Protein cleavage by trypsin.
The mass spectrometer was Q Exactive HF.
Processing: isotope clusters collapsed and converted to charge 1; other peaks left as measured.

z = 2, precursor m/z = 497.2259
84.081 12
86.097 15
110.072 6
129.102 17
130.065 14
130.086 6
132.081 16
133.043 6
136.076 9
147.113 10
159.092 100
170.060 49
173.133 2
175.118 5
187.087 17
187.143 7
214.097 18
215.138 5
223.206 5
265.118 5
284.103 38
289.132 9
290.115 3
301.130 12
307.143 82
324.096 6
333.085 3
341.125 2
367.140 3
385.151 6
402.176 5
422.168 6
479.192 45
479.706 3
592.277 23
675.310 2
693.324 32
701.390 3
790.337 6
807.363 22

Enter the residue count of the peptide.
Number of residues: 8.

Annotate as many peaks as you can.
imm K-NH3 = 84.081 | imm L/I = 86.097 | y1-H2O = 129.102 | y1-NH3 = 130.086 | imm C(cam) = 133.043 | y1 = 147.113 | imm W = 159.092 | internal-TL-CO = 187.143 | internal-TL = 215.138 | b2-NH3 = 284.103 | y2-H2O = 289.132 | y2-NH3 = 290.115 | b2 = 301.130 | y2 = 307.143 | internal-GDC[+57.0215] = 333.085 | b3-NH3 = 385.151 | b3 = 402.176 | y3 = 422.168 | y4 = 479.192 | y5 = 592.277 | y6-H2O = 675.310 | y6 = 693.324 | y7-NH3 = 790.337 | y7 = 807.363

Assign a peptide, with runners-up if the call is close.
{"WNTLGDC[+57.0215]K": "99%"}

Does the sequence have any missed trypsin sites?
Zero.

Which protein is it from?
Uncharacterized protein (BJF96_g993, A0A2J8FT54), residues 132 to 139.

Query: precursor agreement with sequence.
The m/z calculates to 497.2266, so the error is -1.3 ppm.